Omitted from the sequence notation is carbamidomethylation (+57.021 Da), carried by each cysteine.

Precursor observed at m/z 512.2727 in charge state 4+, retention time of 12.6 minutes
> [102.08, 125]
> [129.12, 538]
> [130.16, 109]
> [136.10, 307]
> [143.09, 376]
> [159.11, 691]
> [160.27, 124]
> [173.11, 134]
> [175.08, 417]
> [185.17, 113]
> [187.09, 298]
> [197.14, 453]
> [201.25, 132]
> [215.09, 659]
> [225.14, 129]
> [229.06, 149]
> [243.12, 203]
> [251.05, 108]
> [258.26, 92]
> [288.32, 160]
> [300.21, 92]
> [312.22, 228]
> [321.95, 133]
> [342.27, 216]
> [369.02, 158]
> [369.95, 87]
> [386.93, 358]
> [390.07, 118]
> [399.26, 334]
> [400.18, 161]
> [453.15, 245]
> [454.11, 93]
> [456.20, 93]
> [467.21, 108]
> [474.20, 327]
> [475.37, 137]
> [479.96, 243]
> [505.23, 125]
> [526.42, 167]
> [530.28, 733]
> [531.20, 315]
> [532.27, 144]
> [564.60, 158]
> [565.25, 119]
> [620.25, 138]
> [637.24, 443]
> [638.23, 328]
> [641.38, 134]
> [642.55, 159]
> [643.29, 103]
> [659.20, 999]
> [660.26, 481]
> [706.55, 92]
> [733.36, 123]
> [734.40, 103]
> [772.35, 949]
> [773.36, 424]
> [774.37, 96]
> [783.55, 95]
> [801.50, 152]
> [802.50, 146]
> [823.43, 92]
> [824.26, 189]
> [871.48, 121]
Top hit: ELLDYKGVGISVLEMSHR
ID confidence: 99%
Formula: C90H148N24O28S
Error: +0.1 ppm
Share of listed intensity explained: 45%
Backbone bonds with an ion: 10 of 17
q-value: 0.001
Precursor neutral mass: 2045.062 Da
Order taken from the database: E1-L2, L3-K6, G7-V8, G9-S11
Peak identities: {"a1": 102.08, "Y immonium": 136.10, "y1": 175.08, "a2": 215.09, "b2-H2O": 225.14, "b2": 243.12, "y2": 312.22, "y6²⁺": 386.93, "y3": 399.26, "y4": 530.28, "y4+i": 531.20, "y10²⁺": 565.25, "y12²⁺": 643.29, "y5": 659.20, "y5+i": 660.26, "y6": 772.35, "y6+i": 773.36, "y7": 871.48}

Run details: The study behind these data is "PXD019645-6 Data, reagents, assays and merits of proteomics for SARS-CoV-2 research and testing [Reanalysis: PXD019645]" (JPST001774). Peptides were produced with trypsin as the protease. For these measurements the instrument was Orbitrap Fusion Lumos. Low-resolution MS/MS; allow 0.5 m/z on fragment masses.